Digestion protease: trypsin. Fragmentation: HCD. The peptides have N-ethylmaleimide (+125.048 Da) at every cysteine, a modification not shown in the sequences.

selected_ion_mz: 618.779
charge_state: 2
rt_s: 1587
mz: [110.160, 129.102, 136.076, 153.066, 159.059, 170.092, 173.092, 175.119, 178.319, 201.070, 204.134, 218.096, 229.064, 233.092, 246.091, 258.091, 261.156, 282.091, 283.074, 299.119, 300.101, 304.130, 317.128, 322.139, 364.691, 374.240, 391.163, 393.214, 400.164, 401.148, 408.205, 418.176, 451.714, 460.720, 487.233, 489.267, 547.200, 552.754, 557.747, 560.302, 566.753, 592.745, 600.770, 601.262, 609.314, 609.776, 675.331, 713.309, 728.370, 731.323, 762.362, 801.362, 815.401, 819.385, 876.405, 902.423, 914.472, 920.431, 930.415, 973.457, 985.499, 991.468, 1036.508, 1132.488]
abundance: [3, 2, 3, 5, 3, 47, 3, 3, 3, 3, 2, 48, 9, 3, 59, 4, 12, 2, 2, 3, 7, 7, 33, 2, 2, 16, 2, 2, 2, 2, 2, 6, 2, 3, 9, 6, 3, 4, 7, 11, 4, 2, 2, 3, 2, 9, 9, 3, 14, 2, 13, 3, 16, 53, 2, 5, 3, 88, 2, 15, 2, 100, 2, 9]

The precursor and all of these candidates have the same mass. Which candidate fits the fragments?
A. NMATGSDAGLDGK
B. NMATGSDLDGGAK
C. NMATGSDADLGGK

C, sequence NMATGSDADLGGK. The b and y ion matches total 12 for A, 10 for B and 14 for C.

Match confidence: high, 99%
Labelled peaks:
991.468: y11
920.431: y10
246.091: b2
819.385: y9
218.096: a2
317.128: b3
374.240: y4
973.457: y11-H2O
762.362: y8
261.156: y3
560.302: y6
609.776: prec-H2O^2
675.331: y7
229.064: b2-NH3
487.233: y11-H2O^2
300.101: b3-NH3
418.176: b4
489.267: y5
902.423: y10-H2O
552.754: y12-H2O^2
173.092: int. AT
299.119: b3-H2O
460.720: y10^2
204.134: y2
401.148: b4-NH3
451.714: y10-H2O^2
400.164: b4-H2O
129.102: y1-H2O
Probably co-isolated: YSAVSPAGAGAER, charge 2, m/z 618.30; its peaks: y1 175.119, b3 322.139, y8 728.370, y9 815.401, y10 914.472